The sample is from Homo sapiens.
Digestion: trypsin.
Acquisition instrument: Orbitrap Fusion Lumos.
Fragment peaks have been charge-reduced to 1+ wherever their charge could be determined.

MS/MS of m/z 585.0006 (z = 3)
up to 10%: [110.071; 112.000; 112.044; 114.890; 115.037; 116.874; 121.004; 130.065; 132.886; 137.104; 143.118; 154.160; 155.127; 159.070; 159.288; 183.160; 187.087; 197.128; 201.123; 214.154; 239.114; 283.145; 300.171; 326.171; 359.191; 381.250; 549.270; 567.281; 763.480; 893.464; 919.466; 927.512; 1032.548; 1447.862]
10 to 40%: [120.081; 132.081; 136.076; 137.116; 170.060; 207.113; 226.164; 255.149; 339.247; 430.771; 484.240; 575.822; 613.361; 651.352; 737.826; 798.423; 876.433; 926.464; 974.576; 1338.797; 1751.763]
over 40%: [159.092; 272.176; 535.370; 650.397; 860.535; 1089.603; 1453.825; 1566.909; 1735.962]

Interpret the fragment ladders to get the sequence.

The 3+ precursor ion, m/z 585.0006, has neutral mass 1751.980 Da.

y series, reading in from the C-terminus, initial value water plus a proton (19.018):
y1 155.127: +136.109 = K(+8.01)
y2 226.164: +71.037 = A
y3 339.247: +113.083 = L/I
y5 535.370: +196.123 = a gap that could be P + V
y6 650.397: +115.027 = D
y7 763.480: +113.083 = L/I
y8 860.535: +97.055 = P
y9 974.576: +114.041 = N
y10 1089.603: +115.027 = D
y(n) 1338.797: +249.194 = residues not identified by this step
y(n) 1453.825: +115.028 = D
y(n) 1566.909: +113.084 = L/I
Delta (MH+ - last y): 186.08 = W

Start at 1.007 (a proton) and follow the b series from the N-terminus:
b2 300.171: +299.164 = a gap that could be L/I + W
b(n) 893.464: +593.293 = residues not identified by this step

Partial sequence: WLD[249.194]DNPLD[196.123]LAK(+8). I and L are not distinguished.

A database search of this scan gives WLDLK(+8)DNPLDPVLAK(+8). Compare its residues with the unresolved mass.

LK(+8) weighs 249.193, for the gap of 249.194.
PV weighs 196.121, for the gap of 196.123.
Its calculated mass is 1751.979 Da, and the precursor gives 1751.980.

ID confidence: 99%
Fragment annotation: 535.370 is y5, 1453.825 is y13, 1566.909 is y14, 272.176 is a2, 159.092 is immonium W, 650.397 is y6, 860.535 is y8, 1089.603 is y10, 137.116 is y1-18, 876.433 is b7-17, 430.771 is y8^2, 1338.797 is y12, 339.247 is y3, 613.361 is y11^2, 974.576 is y9, 226.164 is y2, 763.480 is y7, 155.127 is y1, 300.171 is b2, 893.464 is b7, 381.250 is int(PVLA), 197.128 is int(PV), 326.171 is int(PLD)